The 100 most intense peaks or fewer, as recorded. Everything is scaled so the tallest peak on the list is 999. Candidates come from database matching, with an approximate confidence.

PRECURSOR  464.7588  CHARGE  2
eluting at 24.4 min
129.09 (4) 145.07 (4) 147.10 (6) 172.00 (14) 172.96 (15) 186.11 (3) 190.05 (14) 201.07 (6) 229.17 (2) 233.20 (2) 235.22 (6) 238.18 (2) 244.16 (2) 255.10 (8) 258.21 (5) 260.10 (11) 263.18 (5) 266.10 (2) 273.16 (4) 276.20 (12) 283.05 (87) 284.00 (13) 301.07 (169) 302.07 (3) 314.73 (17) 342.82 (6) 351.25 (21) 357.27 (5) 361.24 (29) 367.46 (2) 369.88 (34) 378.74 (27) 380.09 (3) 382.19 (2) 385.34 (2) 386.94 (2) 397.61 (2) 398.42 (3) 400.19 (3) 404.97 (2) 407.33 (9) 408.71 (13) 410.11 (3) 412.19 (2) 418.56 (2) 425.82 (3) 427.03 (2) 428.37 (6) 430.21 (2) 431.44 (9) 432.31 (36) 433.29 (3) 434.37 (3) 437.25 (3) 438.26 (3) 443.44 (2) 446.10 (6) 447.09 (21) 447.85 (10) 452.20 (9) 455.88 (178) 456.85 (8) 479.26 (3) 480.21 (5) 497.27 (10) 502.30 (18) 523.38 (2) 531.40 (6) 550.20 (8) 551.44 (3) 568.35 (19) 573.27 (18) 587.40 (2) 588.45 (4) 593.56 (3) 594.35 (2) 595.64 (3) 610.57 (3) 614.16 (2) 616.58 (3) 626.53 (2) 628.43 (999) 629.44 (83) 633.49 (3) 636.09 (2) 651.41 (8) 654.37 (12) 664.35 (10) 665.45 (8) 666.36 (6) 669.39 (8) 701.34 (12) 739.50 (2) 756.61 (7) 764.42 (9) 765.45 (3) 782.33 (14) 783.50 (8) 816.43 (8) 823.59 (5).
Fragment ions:
283.05: b3-H2O
301.07: b3
361.24: y3
369.88: y7-H2O^2
378.74: y7^2
432.31: y4
433.29: y4 isotope
455.88: precursor-H2O^2
628.43: y6
629.44: y6 isotope
Peptide: DGQPVATIK (firm, 99%)
Chemical formula: C40H69N11O14; Monoisotopic mass: 927.5025 Da; Precursor mass error: +0.5 ppm; Cleavages seen: 4 of 8; Order not fixed by the main ion series: D1-G2, P4-V5, T7-K9

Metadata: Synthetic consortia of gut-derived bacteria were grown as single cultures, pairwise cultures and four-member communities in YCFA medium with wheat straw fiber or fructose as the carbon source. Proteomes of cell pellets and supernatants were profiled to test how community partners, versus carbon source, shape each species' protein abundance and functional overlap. Proteins were digested with trypsin. For these spectra the fragmentation method was CID. Low-resolution MS/MS; allow 0.5 m/z on fragment masses.